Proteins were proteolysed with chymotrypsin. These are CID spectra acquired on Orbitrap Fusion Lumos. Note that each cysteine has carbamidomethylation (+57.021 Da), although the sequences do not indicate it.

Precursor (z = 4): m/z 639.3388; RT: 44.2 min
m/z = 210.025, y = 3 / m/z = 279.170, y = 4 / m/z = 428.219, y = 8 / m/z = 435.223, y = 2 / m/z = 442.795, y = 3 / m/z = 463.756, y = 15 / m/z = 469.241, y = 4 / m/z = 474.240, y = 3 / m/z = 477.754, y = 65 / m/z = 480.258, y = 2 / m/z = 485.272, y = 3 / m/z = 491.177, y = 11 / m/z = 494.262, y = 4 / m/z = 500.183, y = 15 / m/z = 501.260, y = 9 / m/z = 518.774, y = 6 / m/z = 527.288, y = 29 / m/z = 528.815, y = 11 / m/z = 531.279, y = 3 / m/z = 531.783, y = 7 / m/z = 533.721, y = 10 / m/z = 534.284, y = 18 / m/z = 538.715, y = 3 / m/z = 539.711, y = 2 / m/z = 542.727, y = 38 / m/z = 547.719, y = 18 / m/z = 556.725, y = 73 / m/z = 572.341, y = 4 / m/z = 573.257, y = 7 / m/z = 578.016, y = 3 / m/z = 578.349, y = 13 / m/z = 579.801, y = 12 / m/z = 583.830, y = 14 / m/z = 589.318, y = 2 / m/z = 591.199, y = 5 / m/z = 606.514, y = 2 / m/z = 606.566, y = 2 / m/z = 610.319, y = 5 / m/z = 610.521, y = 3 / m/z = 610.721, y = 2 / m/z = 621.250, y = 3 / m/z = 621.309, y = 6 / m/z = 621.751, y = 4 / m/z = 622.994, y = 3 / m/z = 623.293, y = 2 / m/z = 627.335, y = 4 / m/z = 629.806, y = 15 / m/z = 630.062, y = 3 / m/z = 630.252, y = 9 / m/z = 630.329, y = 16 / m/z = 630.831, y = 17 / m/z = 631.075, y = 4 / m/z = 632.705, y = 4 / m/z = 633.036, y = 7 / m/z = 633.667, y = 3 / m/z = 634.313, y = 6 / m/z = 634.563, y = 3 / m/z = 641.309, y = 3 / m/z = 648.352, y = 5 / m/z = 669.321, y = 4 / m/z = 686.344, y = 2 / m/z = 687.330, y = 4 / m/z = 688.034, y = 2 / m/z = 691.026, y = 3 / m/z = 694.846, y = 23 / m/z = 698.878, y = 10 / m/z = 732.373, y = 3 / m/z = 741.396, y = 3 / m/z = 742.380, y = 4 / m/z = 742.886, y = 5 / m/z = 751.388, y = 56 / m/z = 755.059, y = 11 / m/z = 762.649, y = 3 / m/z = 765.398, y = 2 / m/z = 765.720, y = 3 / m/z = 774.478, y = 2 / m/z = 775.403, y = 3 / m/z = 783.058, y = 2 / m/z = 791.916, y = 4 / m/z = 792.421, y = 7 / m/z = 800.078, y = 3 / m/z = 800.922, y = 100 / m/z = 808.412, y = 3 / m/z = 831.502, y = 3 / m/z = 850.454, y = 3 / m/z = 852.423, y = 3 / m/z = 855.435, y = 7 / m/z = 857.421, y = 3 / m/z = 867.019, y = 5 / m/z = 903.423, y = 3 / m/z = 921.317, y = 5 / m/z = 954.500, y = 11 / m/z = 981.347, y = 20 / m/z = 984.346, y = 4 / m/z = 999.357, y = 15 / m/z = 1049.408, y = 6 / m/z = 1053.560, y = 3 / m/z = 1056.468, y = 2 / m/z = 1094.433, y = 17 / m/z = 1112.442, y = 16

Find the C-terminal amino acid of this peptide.
It is leucine or isoleucine (L/I).

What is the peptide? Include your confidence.
1. DGKAIAANNVVLETPPNADKRM[+15.9949]TL	99%

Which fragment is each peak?
- 531.279: y9++
- 579.801: y10++ +P
- 630.329: y11++ +T
- 694.846: y12++ +E
- 751.388: y13++ +L
- 501.260: y13+++
- 800.922: y14++ +V
- 534.284: y14+++
- 485.272: b5
- 741.396: b8 +AAN
- 855.435: b9 +N
- 428.219: b9++
- 954.500: b10 +V
- 477.754: b10++
- 1053.560: b11 +V
- 527.288: b11++
- 583.830: b12++ +L
- 648.352: b13++ +E
- 698.878: b14++ +T
- 808.412: b23+++
- 742.380: y13-H2O++
- 791.916: y14-H2O++
- 610.319: b7-NH3
- 469.241: b10-NH3++
- 518.774: b11-NH3++
- 630.831: y11++ 13C
- 742.886: y13-H2O++ 13C
- 792.421: y14-H2O++ 13C